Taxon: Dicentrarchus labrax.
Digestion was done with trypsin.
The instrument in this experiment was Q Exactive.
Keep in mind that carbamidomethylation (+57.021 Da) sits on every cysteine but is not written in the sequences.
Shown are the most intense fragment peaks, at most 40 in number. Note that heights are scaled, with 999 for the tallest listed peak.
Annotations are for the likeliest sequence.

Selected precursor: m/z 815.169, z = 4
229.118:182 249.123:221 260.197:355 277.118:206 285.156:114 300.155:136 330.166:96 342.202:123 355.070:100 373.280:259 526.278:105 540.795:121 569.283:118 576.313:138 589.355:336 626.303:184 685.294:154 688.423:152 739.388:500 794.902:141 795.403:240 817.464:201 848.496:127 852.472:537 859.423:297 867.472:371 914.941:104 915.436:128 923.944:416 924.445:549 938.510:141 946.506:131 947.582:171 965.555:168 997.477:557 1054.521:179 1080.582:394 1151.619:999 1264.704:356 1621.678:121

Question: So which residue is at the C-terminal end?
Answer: Lysine (K)

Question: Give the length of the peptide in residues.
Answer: Its length is 28 residues.

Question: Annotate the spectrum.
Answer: 229.118 LD internal; 249.123 FE-CO internal; 260.197 y2; 277.118 FE internal; 285.156 b3; 300.155 LDA internal; 330.166 SEL internal; 342.202 LLD internal; 373.280 y3; 540.795 b10++; 569.283 b5; 576.313 b11++; 589.355 y5; 626.303 b6; 688.423 y6; 739.388 b7; 794.902 y13++; 795.403 y13++ iso1; 817.464 y7; 852.472 b8; 859.423 y14++; 914.941 y15-H2O++; 915.436 y15-NH3++; 923.944 y15++; 924.445 y15++ iso1; 946.506 y8; 965.555 b9; 997.477 y16++; 1054.521 b19-H2O++; 1080.582 b10; 1151.619 b11; 1264.704 b12

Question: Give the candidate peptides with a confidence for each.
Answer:
  NVAFHGILLDALFEEGNREWEEVSELLK 0.99

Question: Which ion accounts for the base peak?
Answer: Peak m/z 1151.619 -> b11: the first 11 residues (NVAFHGILLDA), charge 1+.

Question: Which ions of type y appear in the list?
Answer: y2, y3, y5, y6, y7, y8, y13, y14, y15 and y16.

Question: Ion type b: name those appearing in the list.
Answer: b3, b5, b6, b7, b8, b9, b10, b11 and b12.

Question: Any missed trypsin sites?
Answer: Missed after R18; count 1.